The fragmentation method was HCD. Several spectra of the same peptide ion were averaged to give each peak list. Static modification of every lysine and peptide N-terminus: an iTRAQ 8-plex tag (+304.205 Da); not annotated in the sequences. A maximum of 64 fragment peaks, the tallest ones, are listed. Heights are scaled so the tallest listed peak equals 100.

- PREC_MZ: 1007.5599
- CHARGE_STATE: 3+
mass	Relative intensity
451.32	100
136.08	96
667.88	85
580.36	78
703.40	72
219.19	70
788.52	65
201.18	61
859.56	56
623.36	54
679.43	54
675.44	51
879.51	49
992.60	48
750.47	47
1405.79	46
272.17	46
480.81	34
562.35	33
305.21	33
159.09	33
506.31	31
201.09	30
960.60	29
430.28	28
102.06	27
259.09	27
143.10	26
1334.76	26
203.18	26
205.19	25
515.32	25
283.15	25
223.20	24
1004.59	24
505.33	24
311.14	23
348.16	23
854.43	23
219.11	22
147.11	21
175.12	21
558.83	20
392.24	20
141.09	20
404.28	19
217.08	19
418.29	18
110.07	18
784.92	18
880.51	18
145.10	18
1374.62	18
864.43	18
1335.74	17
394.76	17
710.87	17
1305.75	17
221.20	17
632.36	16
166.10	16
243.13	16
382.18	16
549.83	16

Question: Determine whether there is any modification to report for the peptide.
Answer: No, none to report.

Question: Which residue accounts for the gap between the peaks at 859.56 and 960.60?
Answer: The residue mass of threonine (T) is 101.05, which matches the gap of 101.04.

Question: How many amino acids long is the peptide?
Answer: Residues: 23.

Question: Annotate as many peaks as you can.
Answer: 451.32 [y1], 580.36 [y2], 679.43 [y3], 750.47 [y4], 879.51 [y5], 992.60 [y6], 1305.75 [y9], 392.24 [b1], 505.33 [b2], 562.35 [b3], 675.44 [b4], 788.52 [b5], 859.56 [b6], 960.60 [b7], 1334.76 [b11], 1405.79 [b12], 348.16 [int. FAE], 382.18 [int. AYF], 102.06 [immonium E], 136.08 [immonium Y], 305.21 [intact tag], 880.51 [y5 13C], 1335.74 [b11 13C]

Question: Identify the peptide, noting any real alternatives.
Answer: SIGLLATSSEAAYFAEIIEAVEK
P(correct): 99%